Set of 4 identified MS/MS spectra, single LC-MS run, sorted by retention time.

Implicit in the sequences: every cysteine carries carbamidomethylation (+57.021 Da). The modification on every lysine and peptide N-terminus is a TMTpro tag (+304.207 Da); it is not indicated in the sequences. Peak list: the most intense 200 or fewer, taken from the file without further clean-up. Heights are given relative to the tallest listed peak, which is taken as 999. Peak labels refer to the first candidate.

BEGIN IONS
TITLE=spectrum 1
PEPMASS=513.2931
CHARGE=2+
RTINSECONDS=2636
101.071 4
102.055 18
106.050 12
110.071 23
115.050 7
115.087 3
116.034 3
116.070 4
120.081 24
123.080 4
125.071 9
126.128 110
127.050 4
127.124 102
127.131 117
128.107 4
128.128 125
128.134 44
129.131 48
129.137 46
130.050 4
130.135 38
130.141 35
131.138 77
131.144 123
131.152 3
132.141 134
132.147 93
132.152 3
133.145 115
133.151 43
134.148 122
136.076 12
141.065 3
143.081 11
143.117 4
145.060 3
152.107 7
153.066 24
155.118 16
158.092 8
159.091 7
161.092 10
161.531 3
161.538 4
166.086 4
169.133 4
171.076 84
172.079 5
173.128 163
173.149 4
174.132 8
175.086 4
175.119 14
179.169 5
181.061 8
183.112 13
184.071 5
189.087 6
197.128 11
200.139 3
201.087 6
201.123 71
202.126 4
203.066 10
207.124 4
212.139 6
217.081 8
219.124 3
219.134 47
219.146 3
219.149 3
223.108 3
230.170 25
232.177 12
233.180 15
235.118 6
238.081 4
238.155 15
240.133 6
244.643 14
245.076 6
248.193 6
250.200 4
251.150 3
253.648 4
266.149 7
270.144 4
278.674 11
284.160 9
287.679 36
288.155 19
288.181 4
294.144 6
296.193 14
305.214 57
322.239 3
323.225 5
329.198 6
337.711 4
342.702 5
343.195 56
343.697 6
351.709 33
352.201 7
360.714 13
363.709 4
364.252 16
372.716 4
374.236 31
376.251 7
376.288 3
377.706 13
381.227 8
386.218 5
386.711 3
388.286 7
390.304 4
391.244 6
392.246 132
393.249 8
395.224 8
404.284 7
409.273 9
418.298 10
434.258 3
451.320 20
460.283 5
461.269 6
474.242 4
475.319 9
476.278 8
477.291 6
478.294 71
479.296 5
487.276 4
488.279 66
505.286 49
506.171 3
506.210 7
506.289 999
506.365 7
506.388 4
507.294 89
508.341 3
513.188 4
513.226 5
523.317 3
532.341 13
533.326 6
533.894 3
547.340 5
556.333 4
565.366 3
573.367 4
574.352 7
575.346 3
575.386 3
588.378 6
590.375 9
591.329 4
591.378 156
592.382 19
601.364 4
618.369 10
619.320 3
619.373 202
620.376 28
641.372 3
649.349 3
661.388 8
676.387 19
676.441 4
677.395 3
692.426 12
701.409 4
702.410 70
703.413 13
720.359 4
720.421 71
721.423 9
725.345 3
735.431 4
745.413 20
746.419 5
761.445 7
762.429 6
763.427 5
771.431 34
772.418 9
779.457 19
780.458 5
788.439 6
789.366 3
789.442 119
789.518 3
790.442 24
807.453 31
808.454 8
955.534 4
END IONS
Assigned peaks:
106.050: y1+
126.128: reporter
127.124: reporter
127.131: reporter
128.128: reporter
128.134: reporter
129.131: reporter
129.137: reporter
130.135: reporter
130.141: reporter
131.138: reporter
131.144: reporter
131.152: reporter
132.141: reporter
132.147: reporter
132.152: reporter
133.145: reporter
133.151: reporter
134.148: reporter
161.092: int. TS-CO
171.076: int. TS-H2O
172.079: int. TS-H2O M+1
189.087: int. TS
201.123: y2-H2O+
202.126: y2-H2O+ M+1
219.134: y2+
288.155: y3-H2O+
305.214: intact tag
364.252: a1+
392.246: b1+
393.249: b1+ M+1
478.294: a2+
479.296: a2+ M+1
488.279: b2-H2O+
506.289: b2+
507.294: b2+ M+1
591.378: a3+
592.382: a3+ M+1
601.364: b3-H2O+
619.373: b3+
620.376: b3+ M+1
692.426: a4+
702.410: b4-H2O+
703.413: b4-H2O+ M+1
720.421: b4+
721.423: b4+ M+1
779.457: a5+
780.458: a5+ M+1
789.442: b5-H2O+
790.442: b5-H2O+ M+1
807.453: b5+
808.454: b5+ M+1
Possible identities:
* SNITSLS - high
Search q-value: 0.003
Precursor neutral mass: 1024.572 Da
Order taken from the database: none

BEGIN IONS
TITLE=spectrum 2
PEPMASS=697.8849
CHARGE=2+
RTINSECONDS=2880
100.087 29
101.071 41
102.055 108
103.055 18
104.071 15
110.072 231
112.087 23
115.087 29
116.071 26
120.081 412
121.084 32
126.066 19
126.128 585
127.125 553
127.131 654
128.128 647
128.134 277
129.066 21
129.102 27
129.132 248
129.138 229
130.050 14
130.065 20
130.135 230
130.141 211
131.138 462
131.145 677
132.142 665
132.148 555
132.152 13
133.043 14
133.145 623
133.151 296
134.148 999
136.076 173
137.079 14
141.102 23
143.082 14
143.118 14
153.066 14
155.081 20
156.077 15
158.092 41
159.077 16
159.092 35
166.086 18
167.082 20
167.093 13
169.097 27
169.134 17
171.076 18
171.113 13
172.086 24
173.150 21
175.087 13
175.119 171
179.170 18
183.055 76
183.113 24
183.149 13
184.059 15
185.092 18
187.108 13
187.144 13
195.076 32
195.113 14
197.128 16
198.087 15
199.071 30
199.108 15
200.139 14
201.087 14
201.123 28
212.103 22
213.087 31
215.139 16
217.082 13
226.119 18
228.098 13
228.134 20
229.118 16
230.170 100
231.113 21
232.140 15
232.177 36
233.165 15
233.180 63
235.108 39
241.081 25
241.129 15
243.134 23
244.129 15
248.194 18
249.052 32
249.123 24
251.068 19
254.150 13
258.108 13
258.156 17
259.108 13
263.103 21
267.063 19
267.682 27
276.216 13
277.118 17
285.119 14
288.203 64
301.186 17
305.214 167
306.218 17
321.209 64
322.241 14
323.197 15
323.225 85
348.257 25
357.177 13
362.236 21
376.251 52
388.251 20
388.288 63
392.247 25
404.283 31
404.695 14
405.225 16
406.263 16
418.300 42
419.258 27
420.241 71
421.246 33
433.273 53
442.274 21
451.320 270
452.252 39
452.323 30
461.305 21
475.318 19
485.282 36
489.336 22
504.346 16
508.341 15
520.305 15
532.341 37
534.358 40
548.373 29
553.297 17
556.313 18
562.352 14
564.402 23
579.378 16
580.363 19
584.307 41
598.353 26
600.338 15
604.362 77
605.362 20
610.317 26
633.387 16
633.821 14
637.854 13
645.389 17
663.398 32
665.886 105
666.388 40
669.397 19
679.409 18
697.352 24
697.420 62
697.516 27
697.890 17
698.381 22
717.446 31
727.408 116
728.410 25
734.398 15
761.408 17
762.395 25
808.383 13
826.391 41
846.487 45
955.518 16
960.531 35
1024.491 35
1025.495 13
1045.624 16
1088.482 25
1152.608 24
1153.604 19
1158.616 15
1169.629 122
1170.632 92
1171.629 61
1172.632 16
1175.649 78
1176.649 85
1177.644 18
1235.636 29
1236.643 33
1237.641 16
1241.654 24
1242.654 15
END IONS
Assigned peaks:
102.055: immonium E
112.087: immonium R-NH3
126.128: reporter
127.125: reporter
127.131: reporter
128.128: reporter
128.134: reporter
129.132: reporter
129.138: reporter
130.135: reporter
130.141: reporter
131.138: reporter
131.145: reporter
132.142: reporter
132.148: reporter
132.152: reporter
133.145: reporter
133.151: reporter
134.148: reporter
158.092: y1-NH3+
175.119: y1+
258.156: y2-CH4SO+
305.214: intact tag
306.218: intact tag M+1
348.257: a1+
376.251: b1+
485.282: y4-CH4SO+
489.336: b2+
604.362: b3+
605.362: b3+ M+1
665.886: precursor-CH4SO++
666.388: precursor-CH4SO++ M+1
697.890: precursor++
717.446: b4+
727.408: y6-CH4SO+
728.410: y6-CH4SO+ M+1
846.487: b5+
955.518: y8-CH4SO+
960.531: b6+
Possible identities:
* ALDLENIM[+15.9949]R - fairly high
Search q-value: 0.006
Source protein: E3 ubiquitin-protein ligase RNF138 (RNF138, Q8WVD3)
Precursor neutral mass: 1393.755 Da
Order taken from the database: I7-M8
Probable second peptide in the scan: M[+15.9949]TGSEFDFEEM[+15.9949]K (3+), giving y1+ 451.320, b2+ 553.297, y2+ 598.353, b3+ 610.317, b4+ 697.352, b5+ 826.391, b7+ 1088.482

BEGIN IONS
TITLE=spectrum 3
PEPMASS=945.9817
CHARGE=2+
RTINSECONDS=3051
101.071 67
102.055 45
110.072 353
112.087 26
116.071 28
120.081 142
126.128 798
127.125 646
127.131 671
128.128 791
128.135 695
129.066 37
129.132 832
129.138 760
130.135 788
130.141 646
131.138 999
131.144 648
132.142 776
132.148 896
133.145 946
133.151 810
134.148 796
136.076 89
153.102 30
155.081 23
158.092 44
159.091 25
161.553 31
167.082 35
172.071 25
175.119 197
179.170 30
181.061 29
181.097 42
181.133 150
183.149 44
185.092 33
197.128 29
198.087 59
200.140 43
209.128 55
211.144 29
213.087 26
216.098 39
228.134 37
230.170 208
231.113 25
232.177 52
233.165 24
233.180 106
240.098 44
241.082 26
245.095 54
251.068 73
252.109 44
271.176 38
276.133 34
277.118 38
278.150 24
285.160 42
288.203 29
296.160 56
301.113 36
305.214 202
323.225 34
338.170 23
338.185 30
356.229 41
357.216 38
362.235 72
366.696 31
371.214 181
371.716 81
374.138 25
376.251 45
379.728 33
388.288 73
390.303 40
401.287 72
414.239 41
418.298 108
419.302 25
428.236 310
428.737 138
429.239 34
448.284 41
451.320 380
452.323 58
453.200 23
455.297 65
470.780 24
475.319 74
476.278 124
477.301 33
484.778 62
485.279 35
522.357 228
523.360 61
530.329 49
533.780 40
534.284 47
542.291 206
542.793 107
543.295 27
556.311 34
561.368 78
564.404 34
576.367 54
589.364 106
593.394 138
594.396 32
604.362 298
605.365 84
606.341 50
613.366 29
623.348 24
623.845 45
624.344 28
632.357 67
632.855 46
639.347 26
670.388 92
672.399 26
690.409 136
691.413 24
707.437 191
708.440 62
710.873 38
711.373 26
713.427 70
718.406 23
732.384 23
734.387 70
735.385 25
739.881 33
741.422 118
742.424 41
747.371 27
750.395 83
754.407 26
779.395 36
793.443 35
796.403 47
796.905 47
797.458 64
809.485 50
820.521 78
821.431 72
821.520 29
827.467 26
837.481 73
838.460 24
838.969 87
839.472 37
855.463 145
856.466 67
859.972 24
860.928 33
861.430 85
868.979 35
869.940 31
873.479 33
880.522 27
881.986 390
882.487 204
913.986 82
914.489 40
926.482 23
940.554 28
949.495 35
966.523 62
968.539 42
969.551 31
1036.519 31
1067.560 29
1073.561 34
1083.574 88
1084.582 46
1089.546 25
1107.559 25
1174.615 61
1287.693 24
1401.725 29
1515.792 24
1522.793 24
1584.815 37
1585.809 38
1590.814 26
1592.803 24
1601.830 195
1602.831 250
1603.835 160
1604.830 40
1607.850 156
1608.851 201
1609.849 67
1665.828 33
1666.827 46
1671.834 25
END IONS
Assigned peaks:
102.055: immonium E
112.087: immonium R-NH3
120.081: immonium F
126.128: reporter
127.125: reporter
127.131: reporter
128.128: reporter
128.135: reporter
129.132: reporter
129.138: reporter
130.135: reporter
130.141: reporter
131.138: reporter
131.144: reporter
132.142: reporter
132.148: reporter
133.145: reporter
133.151: reporter
134.148: reporter
158.092: y1-NH3+
175.119: y1+
271.176: y2-NH3+
288.203: y2+
305.214: intact tag
362.235: b1+
401.287: y3+
448.284: a2+
476.278: b2+
530.329: y4+
561.368: a3+
589.364: b3+
613.366: y5-CH4SO+
672.399: b4-H2O+
690.409: b4+
691.413: b4+ M+1
809.485: a5+
837.481: b5+
913.986: precursor-CH4SO++
914.489: precursor-CH4SO++ M+1
949.495: b6-NH3+
966.523: b6+
1067.560: b7+
Possible identities:
* GNITFETM[+15.9949]M[+15.9949]EILR - fairly high
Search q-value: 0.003
Source protein: Secernin-3 (SCRN3, Q0VDG4)
Precursor neutral mass: 1889.949 Da
Order taken from the database: none

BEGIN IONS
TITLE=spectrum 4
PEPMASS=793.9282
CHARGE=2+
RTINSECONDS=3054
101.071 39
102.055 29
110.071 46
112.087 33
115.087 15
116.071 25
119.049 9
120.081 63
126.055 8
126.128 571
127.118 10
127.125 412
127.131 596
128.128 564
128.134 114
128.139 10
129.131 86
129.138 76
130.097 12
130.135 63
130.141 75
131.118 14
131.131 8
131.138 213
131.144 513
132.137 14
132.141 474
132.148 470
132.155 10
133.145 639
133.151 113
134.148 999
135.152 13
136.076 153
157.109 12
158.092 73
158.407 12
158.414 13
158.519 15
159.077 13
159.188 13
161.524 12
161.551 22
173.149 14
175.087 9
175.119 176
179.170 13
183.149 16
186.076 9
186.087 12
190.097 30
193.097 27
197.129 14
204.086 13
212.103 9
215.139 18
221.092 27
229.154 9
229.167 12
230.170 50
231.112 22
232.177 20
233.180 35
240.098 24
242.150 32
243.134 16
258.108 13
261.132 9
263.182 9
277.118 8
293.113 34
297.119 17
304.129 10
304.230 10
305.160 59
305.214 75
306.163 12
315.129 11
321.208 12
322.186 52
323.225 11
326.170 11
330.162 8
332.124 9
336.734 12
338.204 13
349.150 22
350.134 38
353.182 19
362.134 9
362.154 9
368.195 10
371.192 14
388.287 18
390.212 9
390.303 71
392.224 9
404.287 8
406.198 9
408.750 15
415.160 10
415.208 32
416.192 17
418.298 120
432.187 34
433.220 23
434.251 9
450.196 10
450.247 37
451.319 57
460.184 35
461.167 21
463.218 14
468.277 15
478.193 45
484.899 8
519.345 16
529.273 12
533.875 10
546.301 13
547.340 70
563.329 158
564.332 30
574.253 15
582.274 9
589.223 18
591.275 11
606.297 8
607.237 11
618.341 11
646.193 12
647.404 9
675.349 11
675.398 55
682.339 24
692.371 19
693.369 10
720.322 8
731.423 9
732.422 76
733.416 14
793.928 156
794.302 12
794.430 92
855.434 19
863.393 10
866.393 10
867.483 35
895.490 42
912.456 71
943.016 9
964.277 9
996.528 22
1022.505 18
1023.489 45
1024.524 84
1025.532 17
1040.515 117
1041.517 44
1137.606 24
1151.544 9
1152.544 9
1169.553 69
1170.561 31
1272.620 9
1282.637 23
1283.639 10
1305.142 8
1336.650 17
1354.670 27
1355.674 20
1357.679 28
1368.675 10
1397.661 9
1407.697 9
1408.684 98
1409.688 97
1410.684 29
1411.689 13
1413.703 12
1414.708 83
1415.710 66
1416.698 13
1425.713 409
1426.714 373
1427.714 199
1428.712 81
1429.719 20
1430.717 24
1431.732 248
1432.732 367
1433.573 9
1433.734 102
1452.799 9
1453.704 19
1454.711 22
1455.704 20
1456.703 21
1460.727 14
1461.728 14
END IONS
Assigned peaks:
101.071: immonium Q
102.055: immonium E
112.087: immonium R-NH3
120.081: immonium F
126.128: reporter
127.125: reporter
127.131: reporter
128.128: reporter
128.134: reporter
128.139: reporter
129.131: reporter
129.138: reporter
130.135: reporter
130.141: reporter
131.131: reporter
131.138: reporter
131.144: reporter
132.137: reporter
132.141: reporter
132.148: reporter
132.155: reporter
133.145: reporter
133.151: reporter
134.148: reporter
135.152: reporter
136.076: immonium Y
157.109: y1-H2O+
158.092: y1-NH3+
175.119: y1+
297.119: int. EQG-H2O
305.160: y2-NH3+
305.214: intact tag
306.163: y2-NH3+ M+1
315.129: int. EQG
322.186: y2+
332.124: int. GYE-H2O
349.150: int. QGY
350.134: int. GYE
353.182: int. ELQ-H2O
371.192: int. ELQ
390.303: a1+
406.198: int. YEL
418.298: b1+
433.220: y3-NH3+
450.247: y3+
463.218: int. GYEL
478.193: int. EQGY
519.345: a2+
546.301: y4-NH3+
547.340: b2+
563.329: y4+
564.332: y4+ M+1
647.404: a3+
675.349: y5-NH3+
675.398: b3+
692.371: y5+
693.369: y5+ M+1
732.422: b4+
793.928: precursor++
794.430: precursor++ M+1
855.434: y6+
867.483: a5+
895.490: b5+
912.456: y7+
996.528: a6+
1022.505: y8-H2O+
1023.489: y8-NH3+
1024.524: b6+
1025.532: b6+ M+1
1040.515: y8+
1041.517: y8+ M+1
1137.606: b7+
1151.544: y9-H2O+
1152.544: y9-H2O+ M+1
1169.553: y9+
1170.561: y9+ M+1
Possible identities:
* LEQGYELQFR - high
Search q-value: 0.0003
Source protein: Glycogen debranching enzyme (AGL, P35573)
Precursor neutral mass: 1585.842 Da
Order taken from the database: none

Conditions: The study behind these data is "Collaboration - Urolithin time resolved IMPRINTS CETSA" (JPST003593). This one is from Homo sapiens. HEK293 cells treated, heat-challenged (IMPRINTS-CETSA), soluble proteins digested, TMT16-labelled, pooled and fractionated offline; fractions analysed by LC-MS/MS on a Q Exactive. The sample: strain: HEK293; material: cells; fraction: 8. Digestion protease: trypsin. Mass spectrometer: Q Exactive. Fragmentation method: HCD.